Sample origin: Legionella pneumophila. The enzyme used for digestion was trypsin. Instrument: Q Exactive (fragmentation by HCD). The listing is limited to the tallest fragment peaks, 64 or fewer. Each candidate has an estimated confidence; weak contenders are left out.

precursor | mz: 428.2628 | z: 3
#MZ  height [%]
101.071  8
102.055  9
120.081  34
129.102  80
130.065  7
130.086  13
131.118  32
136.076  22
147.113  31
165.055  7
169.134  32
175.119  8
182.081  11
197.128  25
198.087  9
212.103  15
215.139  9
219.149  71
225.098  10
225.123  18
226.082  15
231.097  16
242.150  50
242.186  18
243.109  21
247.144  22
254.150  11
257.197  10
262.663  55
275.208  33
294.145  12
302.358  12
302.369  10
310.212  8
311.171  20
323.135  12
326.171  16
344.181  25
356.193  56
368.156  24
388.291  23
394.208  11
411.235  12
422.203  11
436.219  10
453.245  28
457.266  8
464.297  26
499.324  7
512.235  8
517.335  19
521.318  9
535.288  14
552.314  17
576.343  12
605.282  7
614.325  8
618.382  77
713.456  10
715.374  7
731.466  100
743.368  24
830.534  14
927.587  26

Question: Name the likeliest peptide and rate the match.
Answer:
* IQNPVLTEIKK	99%

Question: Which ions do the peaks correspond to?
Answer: 101.071 immonium Q; 102.055 immonium E; 129.102 y1-H2O; 130.086 y1-NH3; 147.113 y1; 169.134 internal-PV-CO; 197.128 internal-PV; 212.103 internal-NP; 215.139 internal-LT; 225.123 b2-NH3; 231.097 internal-TE; 242.150 b2; 242.186 internal-IK; 243.109 internal-QN; 257.197 y2-H2O; 275.208 y2; 310.212 internal-PVL; 311.171 internal-NPV; 326.171 internal-LTE-H2O; 344.181 internal-LTE; 356.193 b3; 388.291 y3; 436.219 b4-NH3; 453.245 b4; 457.266 internal-LTEI; 464.297 y8++; 499.324 y4-H2O; 517.335 y4; 521.318 y9++; 535.288 b5-NH3; 552.314 b5; 576.343 y10-H2O++; 618.382 y5; 713.456 y6-H2O; 731.466 y6; 830.534 y7; 927.587 y8

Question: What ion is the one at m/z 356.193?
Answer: mz=356.193; ion=b3; description=the first 3 residues (IQN), charge 1+